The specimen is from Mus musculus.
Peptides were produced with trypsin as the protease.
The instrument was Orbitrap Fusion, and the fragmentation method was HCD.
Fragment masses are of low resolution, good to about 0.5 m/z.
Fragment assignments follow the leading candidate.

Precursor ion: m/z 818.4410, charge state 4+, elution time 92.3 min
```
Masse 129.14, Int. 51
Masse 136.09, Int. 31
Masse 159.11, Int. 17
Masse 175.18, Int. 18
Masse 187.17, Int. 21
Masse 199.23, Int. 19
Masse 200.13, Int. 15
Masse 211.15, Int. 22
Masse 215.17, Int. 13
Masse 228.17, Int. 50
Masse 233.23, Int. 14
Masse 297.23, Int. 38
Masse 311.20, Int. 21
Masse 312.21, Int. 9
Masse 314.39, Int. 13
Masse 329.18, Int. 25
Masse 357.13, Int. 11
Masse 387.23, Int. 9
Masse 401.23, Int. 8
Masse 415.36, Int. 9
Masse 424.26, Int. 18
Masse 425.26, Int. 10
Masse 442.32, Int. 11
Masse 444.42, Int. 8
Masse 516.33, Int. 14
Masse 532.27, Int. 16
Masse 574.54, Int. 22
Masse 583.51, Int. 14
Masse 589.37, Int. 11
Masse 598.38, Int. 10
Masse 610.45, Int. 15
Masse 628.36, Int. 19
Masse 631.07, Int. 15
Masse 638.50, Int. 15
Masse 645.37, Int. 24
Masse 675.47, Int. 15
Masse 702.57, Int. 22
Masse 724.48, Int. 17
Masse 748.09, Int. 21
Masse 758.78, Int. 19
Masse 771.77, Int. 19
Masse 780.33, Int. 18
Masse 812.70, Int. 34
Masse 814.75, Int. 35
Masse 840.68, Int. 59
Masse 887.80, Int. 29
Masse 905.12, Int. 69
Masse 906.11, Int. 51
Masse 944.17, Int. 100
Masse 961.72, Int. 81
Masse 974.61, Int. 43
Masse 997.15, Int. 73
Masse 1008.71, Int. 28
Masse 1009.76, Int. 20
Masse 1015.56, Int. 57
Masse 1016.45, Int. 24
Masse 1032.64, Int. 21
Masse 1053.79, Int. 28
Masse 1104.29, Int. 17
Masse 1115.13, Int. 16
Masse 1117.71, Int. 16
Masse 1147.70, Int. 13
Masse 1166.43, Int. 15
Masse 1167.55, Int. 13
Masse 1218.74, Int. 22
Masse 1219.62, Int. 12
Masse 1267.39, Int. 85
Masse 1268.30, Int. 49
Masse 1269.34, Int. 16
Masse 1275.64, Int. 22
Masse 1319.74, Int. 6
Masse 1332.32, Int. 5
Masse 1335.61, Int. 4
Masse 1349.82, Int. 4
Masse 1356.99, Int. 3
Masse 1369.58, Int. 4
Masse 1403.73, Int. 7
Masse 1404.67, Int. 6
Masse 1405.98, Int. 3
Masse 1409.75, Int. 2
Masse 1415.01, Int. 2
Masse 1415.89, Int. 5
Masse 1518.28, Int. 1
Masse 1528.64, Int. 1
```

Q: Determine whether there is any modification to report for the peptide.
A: Modifications to report: none.

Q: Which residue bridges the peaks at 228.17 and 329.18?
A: Delta = 101.01; match: threonine (T) (residue mass 101.05).

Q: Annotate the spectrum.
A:
ion	m/z
y1	175.18
y8	1032.64
y10	1275.64
y10^2+	638.50
y11	1403.73
y11^2+	702.57
y13^2+	840.68
y14^2+	905.12
y15^2+	961.72
y16^2+	997.15
y17^2+	1053.79
y18^2+	1104.29
y21^3+	812.70
y22^2+	1267.39
y25^3+	944.17
b2	228.17
b3	329.18
b4	442.32
b6	610.45
b12^2+	583.51
b14	1349.82
b14^2+	675.47
b2-17	211.15
b3-18	311.20
b4-18	424.26
b12-18	1147.70
y27^3+ or y8-17	1015.56
y21^2+ or y9	1218.74
imm. Y	136.09
imm. W	159.11
y11 M+1	1404.67

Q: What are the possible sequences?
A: VQTLPAKPSAATLALEYLQGWAQKQESWR
How sure: 99%
Other possibilities: nothing close

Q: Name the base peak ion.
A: The annotation at m/z 944.17 is y25^3+, which stands for the last 25 residues (PAKPSAATLALEYLQGWAQKQESWR), charge 3+.

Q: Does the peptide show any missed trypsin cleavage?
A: 1, located after K24.

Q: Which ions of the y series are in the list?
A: y1, y8, y10, y11, y13, y14, y15, y16, y17, y18, y21, y22 and y25.